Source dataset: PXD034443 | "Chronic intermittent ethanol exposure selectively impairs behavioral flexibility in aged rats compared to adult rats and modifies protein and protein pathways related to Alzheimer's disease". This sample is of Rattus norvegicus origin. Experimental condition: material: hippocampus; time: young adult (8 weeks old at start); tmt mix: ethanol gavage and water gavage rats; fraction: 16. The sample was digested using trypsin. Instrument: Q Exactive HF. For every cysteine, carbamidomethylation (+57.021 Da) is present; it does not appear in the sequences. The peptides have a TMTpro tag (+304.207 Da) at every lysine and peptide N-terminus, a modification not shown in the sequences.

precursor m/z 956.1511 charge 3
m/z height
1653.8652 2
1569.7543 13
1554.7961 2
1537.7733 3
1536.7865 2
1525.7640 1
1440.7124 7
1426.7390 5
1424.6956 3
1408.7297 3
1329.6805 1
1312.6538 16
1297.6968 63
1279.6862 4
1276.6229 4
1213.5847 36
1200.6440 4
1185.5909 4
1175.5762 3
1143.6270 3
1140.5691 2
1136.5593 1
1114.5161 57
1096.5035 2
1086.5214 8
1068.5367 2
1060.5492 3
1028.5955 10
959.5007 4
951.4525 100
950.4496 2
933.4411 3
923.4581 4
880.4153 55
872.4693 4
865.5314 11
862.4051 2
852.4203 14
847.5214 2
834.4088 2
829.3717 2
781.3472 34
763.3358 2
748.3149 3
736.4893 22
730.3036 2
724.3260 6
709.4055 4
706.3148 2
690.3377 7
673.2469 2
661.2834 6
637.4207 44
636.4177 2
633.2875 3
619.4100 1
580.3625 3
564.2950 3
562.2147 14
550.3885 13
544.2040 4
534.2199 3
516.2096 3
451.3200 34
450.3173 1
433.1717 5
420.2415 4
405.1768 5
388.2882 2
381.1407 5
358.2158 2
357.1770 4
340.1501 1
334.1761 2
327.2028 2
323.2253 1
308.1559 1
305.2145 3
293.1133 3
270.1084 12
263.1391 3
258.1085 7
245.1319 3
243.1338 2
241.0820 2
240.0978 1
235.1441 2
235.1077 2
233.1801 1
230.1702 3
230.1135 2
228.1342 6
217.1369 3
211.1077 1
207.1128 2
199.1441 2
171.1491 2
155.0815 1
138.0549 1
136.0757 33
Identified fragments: 451.3200 [y(1)]; 550.3885 [y(2)]; 637.4207 [y(3)]; 736.4893 [y(4)]; 865.5314 [y(5)]; 1028.5955 [y(6)]; 1143.6270 [y(7)]; 1200.6440 [y(8)]; 1297.6968 [y(9)]; 1426.7390 [y(10)]; 1554.7961 [y(11)]; 1653.8652 [y(12)]; 420.2415 [b(1)]; 564.2950 [b(3)]; 724.3260 [b(4)]; 781.3472 [b(5)]; 880.4153 [b(6)]; 951.4525 [b(7)]; 1114.5161 [b(8)]; 1213.5847 [b(9)]; 1312.6538 [b(10)]; 1440.7124 [b(11)]; 1569.7543 [b(12)]; 619.4100 [y(3)-H2O]; 847.5214 [y(5)-H2O]; 1279.6862 [y(9)-H2O]; 1408.7297 [y(10)-H2O]; 1536.7865 [y(11)-H2O]; 1537.7733 [y(11)-NH3]; 706.3148 [b(4)-H2O]; 763.3358 [b(5)-H2O]; 862.4051 [b(6)-H2O]; 933.4411 [b(7)-H2O]; 1096.5035 [b(8)-H2O]; 852.4203 [a(6)]; 923.4581 [a(7)]; 1086.5214 [a(8)]; 1185.5909 [a(9)]; 155.0815 [PG internal]; 171.1491 [VV-CO internal]; 199.1441 [VV internal]; 207.1128 [AY-CO internal]; 228.1342 [VQ internal]; 230.1135 [QE-CO internal]; 235.1077 [AY internal]; 235.1441 [YV-CO internal]; 240.0978 [QE-H2O internal]; 258.1085 [QE internal]; 263.1391 [YV internal]; 270.1084 [PGD internal]; 293.1133 [YE internal]; 327.2028 [VVQ internal]; 334.1761 [VAY internal]; 357.1770 [VQE internal]; 433.1717 [PGDY internal]; 562.2147 [PGDYE internal]; 661.2834 [PGDYEV internal]; 136.0757 [imm. Y]; 305.2145 [tag ion]
Top candidate: DGSCGVAYVVQEPGDYEVSVK 99%
PTMs: only the fixed ones | Elemental formula: C113[13C]14H198N26[15N]4O42S | Calculated mass: 2865.4352 Da | Precursor error: -1.3 ppm | Share of listed intensity explained: 87% | Protein match: Filamin A (Flna, A0A8I5ZV49) | Location: 2290-2310 | Neutral mass: 2865.431 Da | Residues whose order the peaks leave open: G2-S3